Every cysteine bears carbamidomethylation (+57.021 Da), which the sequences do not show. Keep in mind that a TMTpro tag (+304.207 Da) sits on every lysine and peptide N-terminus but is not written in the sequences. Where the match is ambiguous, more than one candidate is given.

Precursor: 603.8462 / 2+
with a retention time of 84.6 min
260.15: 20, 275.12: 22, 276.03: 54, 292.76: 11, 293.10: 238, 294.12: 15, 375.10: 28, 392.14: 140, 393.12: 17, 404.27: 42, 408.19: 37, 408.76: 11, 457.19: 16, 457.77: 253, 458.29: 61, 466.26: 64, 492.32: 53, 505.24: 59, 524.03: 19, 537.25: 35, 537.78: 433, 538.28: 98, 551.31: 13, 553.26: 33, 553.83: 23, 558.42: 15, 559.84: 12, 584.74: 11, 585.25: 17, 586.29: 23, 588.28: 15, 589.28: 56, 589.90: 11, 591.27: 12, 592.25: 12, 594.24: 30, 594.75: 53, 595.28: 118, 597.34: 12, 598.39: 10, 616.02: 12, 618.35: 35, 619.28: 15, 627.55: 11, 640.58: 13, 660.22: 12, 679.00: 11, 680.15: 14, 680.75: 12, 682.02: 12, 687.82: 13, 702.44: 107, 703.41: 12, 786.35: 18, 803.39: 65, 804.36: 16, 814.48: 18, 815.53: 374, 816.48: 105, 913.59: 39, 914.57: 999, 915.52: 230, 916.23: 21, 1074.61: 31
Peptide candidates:
1. VGQLLVCN - 0.99
Monoisotopic mass: 1205.6763 Da
Precursor mass error: +1.3 ppm
Share of listed intensity explained: 61%
Cleavages seen: 6 of 7
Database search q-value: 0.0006
Cleavage: one end was not made by the enzyme
Order not shown by the fragments: G2-Q3
Fragment ions:
260.15: 20 [n/a], 275.12: 22 [y2-H2O], 276.03: 54 [y2-NH3], 292.76: 11 [n/a], 293.10: 238 [y2], 294.12: 15 [n/a], 375.10: 28 [y3-NH3], 392.14: 140 [y3], 393.12: 17 [y3 isotope], 404.27: 42 [b1], 408.19: 37 [n/a], 408.76: 11 [n/a], 457.19: 16 [n/a], 457.77: 253 [n/a], 458.29: 61 [n/a], 466.26: 64 [n/a], 492.32: 53 [n/a], 505.24: 59 [y4], 524.03: 19 [n/a], 537.25: 35 [n/a], 537.78: 433 [n/a], 538.28: 98 [n/a], 551.31: 13 [n/a], 553.26: 33 [n/a], 553.83: 23 [n/a], 558.42: 15 [n/a], 559.84: 12 [n/a], 584.74: 11 [n/a], 585.25: 17 [n/a], 586.29: 23 [n/a], 588.28: 15 [n/a], 589.28: 56 [b3], 589.90: 11 [n/a], 591.27: 12 [n/a], 592.25: 12 [n/a], 594.24: 30 [n/a], 594.75: 53 [prec-H2O 2+], 595.28: 118 [n/a], 597.34: 12 [n/a], 598.39: 10 [n/a], 616.02: 12 [n/a], 618.35: 35 [y5], 619.28: 15 [y5 isotope], 627.55: 11 [n/a], 640.58: 13 [n/a], 660.22: 12 [n/a], 679.00: 11 [n/a], 680.15: 14 [n/a], 680.75: 12 [n/a], 682.02: 12 [n/a], 687.82: 13 [n/a], 702.44: 107 [b4], 703.41: 12 [b4 isotope], 786.35: 18 [n/a], 803.39: 65 [y7], 804.36: 16 [y7 isotope], 814.48: 18 [n/a], 815.53: 374 [b5], 816.48: 105 [b5 isotope], 913.59: 39 [n/a], 914.57: 999 [b6], 915.52: 230 [b6 isotope], 916.23: 21 [n/a], 1074.61: 31 [b7]

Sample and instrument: The sample originates from Macaca mulatta. The sample: run type: fraction series; material: seminal fluid; mixed conditions: pre-THC, moderate THC, heavy THC and post-discontinuation samples plus pooled reference. The proteins were cleaved with trypsin. Data were collected on Orbitrap Fusion. Fragment tolerance: 0.5 m/z.